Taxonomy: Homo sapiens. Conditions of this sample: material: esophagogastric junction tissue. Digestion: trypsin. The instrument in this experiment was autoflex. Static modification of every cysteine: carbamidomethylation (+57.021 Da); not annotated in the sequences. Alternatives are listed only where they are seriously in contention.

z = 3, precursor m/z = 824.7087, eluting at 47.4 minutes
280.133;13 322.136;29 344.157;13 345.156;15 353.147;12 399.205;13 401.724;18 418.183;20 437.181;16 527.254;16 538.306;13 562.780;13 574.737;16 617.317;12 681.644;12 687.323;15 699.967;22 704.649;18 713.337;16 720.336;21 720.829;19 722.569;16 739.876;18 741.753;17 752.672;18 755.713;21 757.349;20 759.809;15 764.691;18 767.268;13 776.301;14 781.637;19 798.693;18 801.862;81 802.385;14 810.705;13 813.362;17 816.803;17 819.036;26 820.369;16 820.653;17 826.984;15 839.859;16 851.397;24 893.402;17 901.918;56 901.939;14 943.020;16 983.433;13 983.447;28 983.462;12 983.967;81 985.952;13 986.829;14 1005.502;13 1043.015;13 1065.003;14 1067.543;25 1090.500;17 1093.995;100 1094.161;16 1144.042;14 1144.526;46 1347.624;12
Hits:
1) NATGYYTVYGEEALHADHFSAR (very likely, 90%)
PTMs: none
Precursor mass error: -4.0 ppm
Bond coverage: 10 of 21
Neutral mass: 2471.104 Da
Residues the ladder does not order: N1-A2, T3-G4, A13-D17, H18-R22
Fragment ions: y14++ = 801.862; y16++ = 901.918; prec-NH3+++ = 819.036; y15++ = 851.397; y13++ = 720.336; b10 = 1090.500; y16-NH3++ = 893.402; YYTV internal = 527.254; y20++ = 1144.042; y18++ = 1065.003; b4 = 344.157; y10++ = 562.780; y17++ = 983.462; y5 = 617.317